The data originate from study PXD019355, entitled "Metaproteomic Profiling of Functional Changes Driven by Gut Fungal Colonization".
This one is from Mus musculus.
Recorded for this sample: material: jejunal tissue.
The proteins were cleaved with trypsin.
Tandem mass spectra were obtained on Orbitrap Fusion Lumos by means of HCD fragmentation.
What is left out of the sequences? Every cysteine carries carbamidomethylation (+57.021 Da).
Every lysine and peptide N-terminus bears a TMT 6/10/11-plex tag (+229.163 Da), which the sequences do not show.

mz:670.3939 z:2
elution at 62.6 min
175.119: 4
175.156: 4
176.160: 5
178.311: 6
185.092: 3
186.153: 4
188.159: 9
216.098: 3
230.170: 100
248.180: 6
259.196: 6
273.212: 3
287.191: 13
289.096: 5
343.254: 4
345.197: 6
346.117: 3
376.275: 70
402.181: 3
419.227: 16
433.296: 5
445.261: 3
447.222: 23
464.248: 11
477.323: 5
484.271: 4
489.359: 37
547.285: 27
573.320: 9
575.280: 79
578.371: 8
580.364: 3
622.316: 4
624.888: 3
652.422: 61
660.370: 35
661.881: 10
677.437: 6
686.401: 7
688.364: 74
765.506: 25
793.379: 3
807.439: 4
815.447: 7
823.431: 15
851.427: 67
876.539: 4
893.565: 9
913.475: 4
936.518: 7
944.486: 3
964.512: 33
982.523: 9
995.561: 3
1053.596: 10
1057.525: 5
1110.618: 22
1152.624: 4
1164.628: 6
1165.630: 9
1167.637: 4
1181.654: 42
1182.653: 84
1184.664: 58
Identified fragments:
* 376.275 = y1 +K
* 489.359 = y2 +L
* 652.422 = y3 +Y
* 765.506 = y4 +I
* 893.565 = y5 +Q
* 1053.596 = y6 +C
* 287.191 = b1 +G
* 447.222 = b2 +C
* 575.280 = b3 +Q
* 688.364 = b4 +I
* 851.427 = b5 +Y
* 964.512 = b6 +L
* 876.539 = y5-17
* 259.196 = a1
* 419.227 = a2
* 547.285 = a3
* 660.370 = a4
* 823.431 = a5
* 936.518 = a6
* 661.881 = prec-17^2
* 289.096 = int. CQ
* 402.181 = int. CQI
* 230.170 = intact tag
Peptide: GCQIYLK
ID confidence: very strong
Chemical formula: C55[13C]8H104N12[15N]2O15S; Theoretical neutral mass: 1338.7735 Da; Precursor mass error: -0.2 ppm; Intensity explained: 65%; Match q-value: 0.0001; Neutral mass: 1338.773 Da